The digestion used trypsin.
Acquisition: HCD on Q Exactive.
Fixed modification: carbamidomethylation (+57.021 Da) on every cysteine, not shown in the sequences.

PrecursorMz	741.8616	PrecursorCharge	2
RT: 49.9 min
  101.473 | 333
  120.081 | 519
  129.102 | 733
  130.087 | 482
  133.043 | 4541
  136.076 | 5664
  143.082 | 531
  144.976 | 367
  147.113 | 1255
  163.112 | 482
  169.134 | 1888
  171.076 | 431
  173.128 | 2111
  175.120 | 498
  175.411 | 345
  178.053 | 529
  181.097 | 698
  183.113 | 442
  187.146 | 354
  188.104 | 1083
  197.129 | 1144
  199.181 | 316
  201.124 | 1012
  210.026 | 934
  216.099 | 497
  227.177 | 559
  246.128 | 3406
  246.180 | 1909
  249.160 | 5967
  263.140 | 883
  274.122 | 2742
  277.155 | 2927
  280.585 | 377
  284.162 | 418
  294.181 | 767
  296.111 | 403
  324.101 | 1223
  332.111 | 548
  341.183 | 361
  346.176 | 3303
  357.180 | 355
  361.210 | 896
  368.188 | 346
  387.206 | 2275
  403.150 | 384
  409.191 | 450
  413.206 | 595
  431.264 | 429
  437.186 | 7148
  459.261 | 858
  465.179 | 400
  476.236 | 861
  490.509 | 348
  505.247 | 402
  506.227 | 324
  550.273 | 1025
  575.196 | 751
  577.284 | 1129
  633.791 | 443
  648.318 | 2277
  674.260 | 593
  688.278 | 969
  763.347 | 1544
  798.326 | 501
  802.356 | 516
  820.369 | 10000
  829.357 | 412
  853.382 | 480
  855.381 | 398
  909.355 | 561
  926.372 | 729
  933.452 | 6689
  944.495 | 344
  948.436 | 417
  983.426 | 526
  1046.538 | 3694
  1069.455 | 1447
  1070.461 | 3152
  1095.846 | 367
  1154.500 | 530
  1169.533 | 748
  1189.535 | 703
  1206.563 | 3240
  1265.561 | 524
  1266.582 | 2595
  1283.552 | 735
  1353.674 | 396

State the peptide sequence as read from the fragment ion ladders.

Neutral mass 1481.709 Da (precursor m/z 741.8616, 2+).

y series from the C-terminal end, starting value H2O + H+ (19.018):
y1 147.113: +128.095 = K
y2 246.180: +99.067 = V
y3 361.210: +115.030 = D
y4 476.236: +115.026 = D
y5 577.284: +101.048 = T
y6 648.318: +71.034 = A
y7 763.347: +115.029 = D
y8 820.369: +57.022 = G
y9 933.452: +113.083 = L/I
y10 1046.538: +113.086 = L/I
y11 1206.563: +160.025 = C(+57.02)
Step from the final y ion to the whole peptide (MH+): 276.15 = a gap that could be L/I + Y

Series: b; read from: N-terminus; start: a proton (1.007):
b2 277.155: +276.148 = a gap that could be L/I + Y
b3 437.186: +160.031 = C(+57.02)
b4 550.273: +113.087 = L/I

These singly charged ions give only part of the sequence: <gap 276.148>CLLGDATDDVK. L = Leu or Ile.

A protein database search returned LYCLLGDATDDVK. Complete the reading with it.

LY accounts for the 276.148 gap (calc. 276.147).
Total: 1481.707 Da calculated, 1481.709 Da from the precursor.

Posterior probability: 0.99
What each peak is: 147.113 y1, 246.180 y2, 361.210 y3, 476.236 y4, 577.284 y5, 648.318 y6, 763.347 y7, 820.369 y8, 933.452 y9, 1046.538 y10, 1206.563 y11, 277.155 b2, 437.186 b3, 550.273 b4, 129.102 y1-H2O, 130.087 y1-NH3, 802.356 y8-H2O, 1189.535 y11-NH3, 249.160 a2, 409.191 a3, 199.181 internal LL-CO, 227.177 internal LL, 246.128 internal CL-CO, 274.122 internal CL, 324.101 internal YC, 332.111 internal TDD, 357.180 internal LGDA, 387.206 internal CLL, 133.043 Imm-C(cam), 136.076 Imm-Y